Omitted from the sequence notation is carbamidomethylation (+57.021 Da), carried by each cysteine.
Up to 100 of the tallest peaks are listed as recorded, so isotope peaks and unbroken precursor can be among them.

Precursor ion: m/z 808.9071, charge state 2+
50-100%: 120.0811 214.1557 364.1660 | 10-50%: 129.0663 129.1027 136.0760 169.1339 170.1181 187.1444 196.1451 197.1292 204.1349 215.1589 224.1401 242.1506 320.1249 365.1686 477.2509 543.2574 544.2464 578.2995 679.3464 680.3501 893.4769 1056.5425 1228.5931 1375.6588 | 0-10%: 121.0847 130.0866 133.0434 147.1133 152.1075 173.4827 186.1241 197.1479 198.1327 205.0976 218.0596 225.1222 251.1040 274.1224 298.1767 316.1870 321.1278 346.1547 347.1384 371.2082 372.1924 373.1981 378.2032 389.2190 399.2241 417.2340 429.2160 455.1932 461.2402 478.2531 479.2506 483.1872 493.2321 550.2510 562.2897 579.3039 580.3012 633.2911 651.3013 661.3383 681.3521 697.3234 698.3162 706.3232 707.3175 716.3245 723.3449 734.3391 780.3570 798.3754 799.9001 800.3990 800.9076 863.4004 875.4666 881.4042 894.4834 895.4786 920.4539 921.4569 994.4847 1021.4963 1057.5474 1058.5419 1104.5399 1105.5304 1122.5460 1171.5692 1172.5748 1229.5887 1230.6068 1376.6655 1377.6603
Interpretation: QIFGDYK[+86.0368]TTICGK (prob. 90%)
Elemental formula: C72H113N17O23S
Theoretical neutral mass: 1615.7916 Da
Matched intensity: 77%
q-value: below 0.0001
Protein match: Myelin proteolipid protein (Plp1, P60202)
Location: 99-111
Organism: Mus musculus
Precursor neutral mass: 1615.800 Da
Order taken from the database: Q1-I2
Assigned peaks: y1 at 147.11 | y2 at 204.13 | y3 at 364.17 | y4 at 477.25 | y5 at 578.30 | y6 at 679.35 | y7 at 893.48 | y8 at 1056.54 | y9 at 1171.57 | y10 at 1228.59 | y11 at 1375.66 | b2 at 242.15 | b3 at 389.22 | y1-H2O at 129.10 | y1-NH3 at 130.09 | y2-H2O at 186.12 | y3-H2O at 346.15 | y3-NH3 at 347.14 | y6-H2O at 661.34 | y7-H2O at 875.47 | b2-H2O at 224.14 | b2-NH3 at 225.12 | b3-H2O at 371.21 | b3-NH3 at 372.19 | b4-NH3 at 429.22 | b5-H2O at 543.26 | b5-NH3 at 544.25 | b6-H2O at 706.32 | b7-H2O at 920.45 | b8-H2O at 1021.50 | b9-H2O at 1122.55 | a2 at 214.16 | p-H2O++ at 799.90 | internal FG at 205.10 | internal CG at 218.06 | internal IC at 274.12 | internal K[+86.0368]T-H2O at 298.18 | internal K[+86.0368]T at 316.19 | internal FGD at 320.12 | internal YK[+86.0368] at 378.20 | internal K[+86.0368]TT-H2O at 399.22 | internal K[+86.0368]TT at 417.23 | internal YK[+86.0368]T-H2O at 461.24 | internal YK[+86.0368]T at 479.25 | internal FGDY at 483.19 | internal DYK[+86.0368] at 493.23 | internal GDYK[+86.0368] at 550.25 | internal YK[+86.0368]TT at 580.30 | immonium F at 120.08 | immonium C(cam) at 133.04 | immonium Y at 136.08 | immonium F isotope at 121.08 | a2 isotope at 215.16 | internal FGD isotope at 321.13 | y3 isotope at 365.17 | b3-NH3 isotope at 373.20 | y4 isotope at 478.25 | y5 isotope at 579.30 | y6 isotope at 680.35 | y6 2nd isotope at 681.35 | p-H2O++ isotope at 800.40 | p-H2O++ 2nd isotope at 800.91 | y7 isotope at 894.48 | b7-H2O isotope at 921.46 | y8 isotope at 1057.55 | y8 2nd isotope at 1058.54 | y9 isotope at 1172.57 | y10 isotope at 1229.59 | y11 isotope at 1376.67 | y11 2nd isotope at 1377.66

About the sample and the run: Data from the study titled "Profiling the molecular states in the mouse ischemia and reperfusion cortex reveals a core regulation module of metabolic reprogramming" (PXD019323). The origin of the sample is Mus musculus. Peptides were generated by digestion with trypsin. The instrument was Q Exactive Plus, and the fragmentation method was HCD.